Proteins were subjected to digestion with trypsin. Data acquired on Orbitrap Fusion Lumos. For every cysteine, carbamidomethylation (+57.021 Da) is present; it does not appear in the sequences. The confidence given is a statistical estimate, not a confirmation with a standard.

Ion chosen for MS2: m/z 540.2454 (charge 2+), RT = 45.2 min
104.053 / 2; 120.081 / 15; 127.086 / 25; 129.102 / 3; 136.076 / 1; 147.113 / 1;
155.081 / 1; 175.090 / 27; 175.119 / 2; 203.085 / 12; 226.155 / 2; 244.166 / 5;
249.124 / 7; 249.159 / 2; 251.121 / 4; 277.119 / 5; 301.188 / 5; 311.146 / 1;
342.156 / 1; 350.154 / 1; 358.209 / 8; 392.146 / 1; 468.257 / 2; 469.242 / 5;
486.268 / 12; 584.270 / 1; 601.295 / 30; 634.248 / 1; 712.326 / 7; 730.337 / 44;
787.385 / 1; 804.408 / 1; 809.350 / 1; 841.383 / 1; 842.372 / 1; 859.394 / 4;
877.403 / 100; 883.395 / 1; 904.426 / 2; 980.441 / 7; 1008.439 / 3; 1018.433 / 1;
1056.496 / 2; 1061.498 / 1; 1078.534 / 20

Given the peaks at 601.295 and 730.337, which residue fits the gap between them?
They sit 129.042 apart, and that matches glutamate (E) (residue mass 129.043).

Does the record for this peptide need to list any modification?
The answer is no.

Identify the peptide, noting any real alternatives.
AMFEDQGGPK - 99%

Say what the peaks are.
y8: 877.403
y7: 730.337
y6: 601.295
a2: 175.090
internal-GP-CO: 127.086
imm F: 120.081
y5: 486.268
b2: 203.085
y4: 358.209
y7-H2O: 712.326
internal-FE-CO: 249.124
y2: 244.166
y3: 301.188
y5-NH3: 469.242
internal-FE: 277.119
y8-H2O: 859.394
y9: 1008.439
y1-H2O: 129.102
imm M: 104.053
y2-H2O: 226.155
y1: 147.113
internal-GP: 155.081
internal-FED: 392.146
y6-NH3: 584.270
b3: 350.154

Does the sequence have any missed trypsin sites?
No missed cleavages.

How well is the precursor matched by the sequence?
The calculated m/z equals 540.2449; accordingly, the error equals +0.8 ppm.